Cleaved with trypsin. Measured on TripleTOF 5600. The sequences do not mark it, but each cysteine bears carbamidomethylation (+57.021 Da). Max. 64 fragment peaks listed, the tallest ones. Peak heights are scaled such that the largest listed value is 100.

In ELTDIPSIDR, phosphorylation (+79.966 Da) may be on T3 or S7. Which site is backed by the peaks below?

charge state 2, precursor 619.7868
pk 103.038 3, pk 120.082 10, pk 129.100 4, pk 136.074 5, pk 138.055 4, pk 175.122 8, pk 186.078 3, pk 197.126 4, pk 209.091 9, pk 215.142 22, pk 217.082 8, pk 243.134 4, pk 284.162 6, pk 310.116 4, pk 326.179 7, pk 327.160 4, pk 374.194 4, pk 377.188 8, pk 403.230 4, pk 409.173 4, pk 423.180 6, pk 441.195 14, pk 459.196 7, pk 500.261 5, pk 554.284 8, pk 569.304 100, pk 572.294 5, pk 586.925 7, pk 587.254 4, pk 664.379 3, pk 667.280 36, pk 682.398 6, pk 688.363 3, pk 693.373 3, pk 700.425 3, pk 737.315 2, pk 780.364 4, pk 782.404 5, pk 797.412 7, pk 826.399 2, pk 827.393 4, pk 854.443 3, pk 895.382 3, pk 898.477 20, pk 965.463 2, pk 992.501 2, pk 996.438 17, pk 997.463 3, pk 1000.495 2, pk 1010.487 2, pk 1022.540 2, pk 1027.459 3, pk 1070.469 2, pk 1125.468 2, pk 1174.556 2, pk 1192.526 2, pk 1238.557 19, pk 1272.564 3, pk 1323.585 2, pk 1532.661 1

The ion evidence from b5 at 572.294, y5 at 667.280 and y6 at 780.364 matches a modified S7 and not a modification on T3. With the modification at S7, the peptide reads ELTDIPS(ph)IDR.

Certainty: 99%
Ion assignments: 403.23 (y3) | 667.28 (y5) | 780.36 (y6) | 895.38 (y7) | 996.44 (y8) | 243.13 (b2) | 572.29 (b5) | 569.30 (y5-H3PO4) | 797.41 (y7-H3PO4) | 441.20 (b4-H2O) | 554.28 (b5-H2O) | 215.14 (a2) | 1238.56 (prec) | 217.08 (internal-TD)